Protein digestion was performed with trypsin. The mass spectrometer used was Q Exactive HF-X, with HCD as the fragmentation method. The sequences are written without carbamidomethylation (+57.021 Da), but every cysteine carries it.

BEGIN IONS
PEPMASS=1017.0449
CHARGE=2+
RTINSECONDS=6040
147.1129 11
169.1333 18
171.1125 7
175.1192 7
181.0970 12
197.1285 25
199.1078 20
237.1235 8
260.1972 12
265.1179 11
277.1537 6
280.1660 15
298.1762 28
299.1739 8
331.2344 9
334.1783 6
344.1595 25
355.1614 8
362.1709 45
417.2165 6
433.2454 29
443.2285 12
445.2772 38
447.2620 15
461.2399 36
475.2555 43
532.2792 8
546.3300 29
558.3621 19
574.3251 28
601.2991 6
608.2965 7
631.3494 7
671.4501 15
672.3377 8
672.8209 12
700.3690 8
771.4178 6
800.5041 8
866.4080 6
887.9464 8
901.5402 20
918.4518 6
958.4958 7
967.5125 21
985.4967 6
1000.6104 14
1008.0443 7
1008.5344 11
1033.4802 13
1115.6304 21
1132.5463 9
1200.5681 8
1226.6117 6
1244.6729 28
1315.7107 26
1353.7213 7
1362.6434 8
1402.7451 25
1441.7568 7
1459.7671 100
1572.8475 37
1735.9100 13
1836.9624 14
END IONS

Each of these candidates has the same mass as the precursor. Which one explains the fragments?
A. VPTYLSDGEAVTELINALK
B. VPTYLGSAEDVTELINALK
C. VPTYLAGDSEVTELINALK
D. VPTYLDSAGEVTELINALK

B: VPTYLGSAEDVTELINALK. Match counts for b and y ions: 20 for A, 26 for B, 20 for C and 20 for D.

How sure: secure, 99%
Assigned peaks: y1 (147.1129) | a2 (169.1333) | internal LG (171.1125) | internal PT-H2O (181.0970) | b2 (197.1285) | internal PT (199.1078) | internal TY-CO (237.1235) | y2 (260.1972) | internal TY (265.1179) | internal YL (277.1537) | b3-H2O (280.1660) | b3 (298.1762) | internal INA (299.1739) | y3 (331.2344) | internal YLG (334.1783) | internal PTY-H2O (344.1595) | internal PTY (362.1709) | a4 (433.2454) | b4-H2O (443.2285) | y4 (445.2772) | b4 (461.2399) | internal PTYL (475.2555) | internal PTYLG (532.2792) | a5 (546.3300) | y5 (558.3621) | b5 (574.3251) | b6 (631.3494) | y6 (671.4501) | b7-H2O (700.3690) | y8 (901.5402) | b9 (918.4518) | y18-H2O^2 (958.4958) | y18^2 (967.5125) | y9 (1000.6104) | p-H2O^2 (1008.0443) | p-NH3^2 (1008.5344) | b10 (1033.4802) | y10 (1115.6304) | b11 (1132.5463) | y11 (1244.6729) | y12 (1315.7107) | b13 (1362.6434) | y13 (1402.7451) | y14-H2O (1441.7568) | y14 (1459.7671) | y15 (1572.8475) | y16 (1735.9100) | y17 (1836.9624)